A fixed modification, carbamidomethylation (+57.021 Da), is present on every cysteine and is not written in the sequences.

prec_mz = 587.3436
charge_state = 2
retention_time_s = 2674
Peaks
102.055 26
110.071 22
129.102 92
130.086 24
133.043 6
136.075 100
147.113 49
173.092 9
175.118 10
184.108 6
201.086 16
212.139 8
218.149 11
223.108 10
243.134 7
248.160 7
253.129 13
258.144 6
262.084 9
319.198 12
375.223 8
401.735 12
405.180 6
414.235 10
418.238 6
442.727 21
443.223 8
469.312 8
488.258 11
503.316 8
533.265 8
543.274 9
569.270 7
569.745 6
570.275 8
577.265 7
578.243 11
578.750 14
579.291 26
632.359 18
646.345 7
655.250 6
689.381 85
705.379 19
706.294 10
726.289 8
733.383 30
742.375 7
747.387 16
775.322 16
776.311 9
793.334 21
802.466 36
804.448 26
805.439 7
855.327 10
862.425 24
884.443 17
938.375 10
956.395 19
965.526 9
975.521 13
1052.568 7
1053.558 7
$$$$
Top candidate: AGLKVVESAATK, 90%
Mods: none | Formula: C51H92N14O17 | Theoretical neutral mass: 1172.6765 Da | Bonds covered: 5 of 11 | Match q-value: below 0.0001 | Precursor neutral mass: 1172.673 Da | Order taken from the database: A1-K4, V6-A9
Fragment matches: y1-18 at 129.102, y1 at 147.113, immonium E at 102.055, y8 at 804.448, y1-17 at 130.086, y7 at 705.379, y3 at 319.198, b5 at 469.312, y2 at 248.160
Apparently also in the isolation window: M[+15.9949]KETAESYLGEKVEK (3+, m/z 586.62): y3 at 375.223, b3 at 405.180, y4 at 503.316, b5 at 577.265, y5 at 632.359, y6 at 689.381, b7 at 793.334, y7 at 802.466, y8 at 965.526, y9 at 1052.568

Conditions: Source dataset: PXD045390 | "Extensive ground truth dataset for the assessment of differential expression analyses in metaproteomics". The protease used was trypsin. Fragmentation was carried out by HCD, with Orbitrap Exploris 480 as the instrument.